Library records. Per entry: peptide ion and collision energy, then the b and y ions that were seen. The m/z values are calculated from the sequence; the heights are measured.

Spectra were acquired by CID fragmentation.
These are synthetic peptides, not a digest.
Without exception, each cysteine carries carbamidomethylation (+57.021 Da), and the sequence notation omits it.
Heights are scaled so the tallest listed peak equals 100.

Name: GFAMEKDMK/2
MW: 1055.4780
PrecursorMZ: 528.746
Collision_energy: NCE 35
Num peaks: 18
205.097 6 b2
261.141 2 y4++
276.134 5 b3
278.153 53 y2
332.660 1 b6++
390.173 1 b7++
393.180 3 y3
407.175 2 b4
426.701 11 y7++
455.694 1 b8++
521.275 6 y4
536.217 2 b5
650.318 7 y5
664.312 4 b6
779.339 100 b7
781.358 10 y6
852.395 10 y7
910.380 6 b8

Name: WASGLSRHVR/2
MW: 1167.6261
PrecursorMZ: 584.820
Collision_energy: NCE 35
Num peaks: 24
175.119 15 y1
258.124 6 b2
274.187 4 y2
345.156 4 b3
379.701 1 b7++
384.235 2 y6++
402.177 2 b4
411.246 16 y3
412.746 5 y7++
448.230 13 b8++
456.262 7 y8++
491.781 7 y9++
497.764 6 b9++
515.261 5 b5
567.347 100 y4
602.293 1 b6
654.379 8 y5
758.394 9 b7
767.464 1 y6
824.485 2 y7
895.453 15 b8
911.517 6 y8
982.554 1 y9
994.522 28 b9

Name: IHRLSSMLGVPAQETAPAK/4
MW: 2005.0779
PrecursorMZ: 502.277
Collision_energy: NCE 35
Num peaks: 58
147.113 1 y1
158.105 1 y3++
174.117 1 b4+++
203.127 2 b5+++
204.129 1 b3++
218.150 1 y2
232.138 1 b6+++
244.147 2 y5++
251.150 1 b2
304.187 1 b5++
308.669 2 y6++
313.513 1 b8+++
315.203 9 y3
332.520 1 b9+++
347.703 1 b6++
365.543 2 b10+++
372.698 17 y7++
386.240 9 y4
397.894 27 b11+++
407.251 3 b3
408.217 1 y8++
413.224 5 b7++
421.573 22 b12+++
456.743 39 y9++
464.259 31 b13+++
469.766 6 b8++
487.287 24 y5
506.277 1 y10++
507.273 1 b14+++
520.335 3 b4
534.788 6 y11++
540.956 11 b15+++
547.811 100 b10++
564.635 4 b16+++
585.986 1 y17+++
591.330 2 y12++
596.337 6 b11++
607.367 3 b5
616.330 37 y6
620.665 2 b18+++
631.672 44 y18+++
631.856 44 b12++
694.399 1 b6
695.885 8 b13++
700.366 1 y14++
744.389 10 y7
760.406 5 b14++
800.424 1 y16++
815.426 2 y8
825.440 1 b7
846.448 1 b16++
912.479 1 y9
930.493 1 b18++
938.524 1 b8
947.004 1 y18++
995.545 1 b9
1094.614 2 b10
1191.667 1 b11

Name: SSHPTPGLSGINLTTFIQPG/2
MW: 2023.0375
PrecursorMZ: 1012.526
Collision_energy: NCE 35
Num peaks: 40
301.151 1 y3
312.130 1 b3
409.183 1 b4
414.235 1 y4
461.225 1 b10++
510.231 2 b5
561.303 1 y5
607.283 1 b6
631.330 1 b13++
662.351 1 y6
664.305 1 b7
681.854 1 b14++
732.378 2 b15++
763.398 1 y7
777.389 2 b8
805.912 6 b16++
862.454 25 b17++
864.421 3 b9
876.483 2 y8
921.442 1 b10
925.494 1 y18++
926.484 100 b18++
975.010 2 b19++
990.525 3 y9
1034.526 5 b11
1103.609 1 y10
1148.569 2 b12
1160.631 1 y11
1247.663 1 y12
1261.654 5 b13
1360.747 1 y13
1362.701 3 b14
1417.769 1 y14
1463.749 4 b15
1514.821 1 y15
1610.817 3 b16
1615.869 1 y16
1712.922 1 y17
1723.901 10 b17
1851.960 4 b18

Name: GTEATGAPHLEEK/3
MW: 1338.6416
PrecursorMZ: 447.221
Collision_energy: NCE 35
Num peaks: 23
147.113 1 y1
159.076 9 b2
276.155 5 y2
288.119 3 b3
328.174 1 y5++
359.156 5 b4
376.701 5 y6++
405.198 1 y3
412.219 6 y7++
440.730 14 y8++
460.204 5 b5
468.233 1 b10++
491.254 36 y9++
518.282 5 y4
526.772 53 y10++
532.754 2 b11++
588.262 2 b7
591.293 100 y11++
597.275 1 b12++
655.341 1 y5
752.394 1 y6
880.452 1 y8
981.500 1 y9

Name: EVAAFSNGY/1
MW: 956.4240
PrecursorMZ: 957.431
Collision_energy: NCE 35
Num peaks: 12
300.155 2 b3
353.146 39 y3
371.193 7 b4
440.178 17 y4
518.261 48 b5
587.246 100 y5
605.293 23 b6
658.283 54 y6
719.336 32 b7
729.320 65 y7
776.357 70 b8
828.389 1 y8

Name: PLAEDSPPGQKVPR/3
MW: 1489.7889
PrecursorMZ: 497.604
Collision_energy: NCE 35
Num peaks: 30
175.119 2 y1
186.124 1 y3++
211.144 42 b2
250.171 1 y4++
272.172 14 y2
282.181 16 b3
314.200 2 y5++
371.240 11 y3
391.238 16 y7++
411.224 13 b4
499.335 1 y4
526.251 55 b5
560.785 1 b11++
605.315 43 y11++
610.320 2 b12++
613.283 9 b6
627.394 4 y5
658.846 1 b13++
684.415 8 y6
697.375 100 y13++
710.336 3 b7
781.468 20 y7
807.388 1 b8
864.410 1 b9
878.521 9 y8
965.553 2 y9
992.468 2 b10
1080.580 1 y10
1120.563 1 b11
1209.622 1 y11

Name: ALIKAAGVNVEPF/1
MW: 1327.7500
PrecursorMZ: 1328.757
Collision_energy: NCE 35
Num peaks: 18
426.307 1 b4
491.250 1 y4
497.345 4 b5
568.382 5 b6
605.293 1 y5
625.403 5 b7
704.361 1 y6
724.472 21 b8
761.383 1 y7
832.420 2 y8
838.515 6 b9
903.457 3 y9
937.583 27 b10
1031.552 13 y10
1066.625 100 b11
1144.636 3 y11
1163.678 5 b12
1257.720 1 y12

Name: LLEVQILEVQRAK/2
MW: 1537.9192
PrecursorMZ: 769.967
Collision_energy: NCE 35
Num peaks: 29
218.150 1 y2
227.175 6 b2
356.218 22 b3
374.251 18 y3
422.256 2 y7++
455.286 15 b4
478.798 1 y8++
502.310 27 y4
542.827 7 y9++
583.345 27 b5
592.362 50 y10++
601.378 49 y5
656.883 55 y11++
661.396 8 b11++
696.429 30 b6
713.425 26 y12++
730.421 69 y6
809.513 11 b7
843.505 100 y7
938.556 22 b8
956.589 64 y8
1037.624 12 b9
1084.647 55 y9
1165.683 5 b10
1183.716 16 y10
1312.758 10 y11
1321.784 12 b11
1392.821 11 b12
1425.842 1 y12

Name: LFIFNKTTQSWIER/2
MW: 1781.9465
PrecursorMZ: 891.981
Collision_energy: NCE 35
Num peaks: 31
261.160 6 b2
304.162 5 y2
374.244 9 b3
417.246 7 y3
460.235 2 y7++
483.276 2 b8++
521.312 2 b4
547.306 3 b9++
574.807 4 y9++
603.325 16 y4
631.828 10 y10++
635.355 7 b5
690.357 30 y5
705.362 31 y11++
761.904 32 y12++
763.450 12 b6
818.416 21 y6
835.438 19 y13++
864.498 30 b7
919.463 42 y7
965.545 5 b8
1020.511 100 y8
1093.604 11 b9
1148.606 31 y9
1180.636 3 b10
1262.649 31 y10
1366.715 4 b11
1409.717 22 y11
1479.799 5 b12
1522.801 8 y12
1608.842 5 b13

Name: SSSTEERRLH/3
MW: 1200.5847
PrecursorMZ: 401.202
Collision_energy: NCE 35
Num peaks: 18
135.084 1 y2++
156.077 3 y1
175.071 6 b2
213.135 1 y3++
262.103 1 b3
269.161 2 y2
291.185 2 y4++
355.706 11 y5++
420.228 2 y6++
425.262 1 y3
467.223 1 b8++
470.752 10 y7++
492.194 1 b5
514.268 100 y8++
523.765 9 b9++
557.784 9 y9++
621.236 1 b6
710.406 1 y5

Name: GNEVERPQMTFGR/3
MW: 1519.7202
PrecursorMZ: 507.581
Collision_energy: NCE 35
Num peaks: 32
172.072 5 b2
175.119 1 y1
190.108 1 y3++
232.140 1 y2
240.632 1 y4++
301.114 7 b3
306.152 1 y5++
343.167 4 b6++
370.181 1 y6++
379.209 2 y3
400.183 8 b4
418.708 7 y7++
455.723 1 b8++
480.257 4 y4
496.758 25 y8++
521.243 2 b9++
529.225 1 b5
561.280 100 y9++
571.767 1 b10++
610.814 34 y10++
611.297 31 y5
645.301 1 b11++
673.812 1 b12++
675.335 25 y11++
685.326 5 b6
732.357 1 y12++
739.356 1 y6
782.379 1 b7
836.408 1 y7
910.438 1 b8
1041.478 1 b9
1220.620 1 y10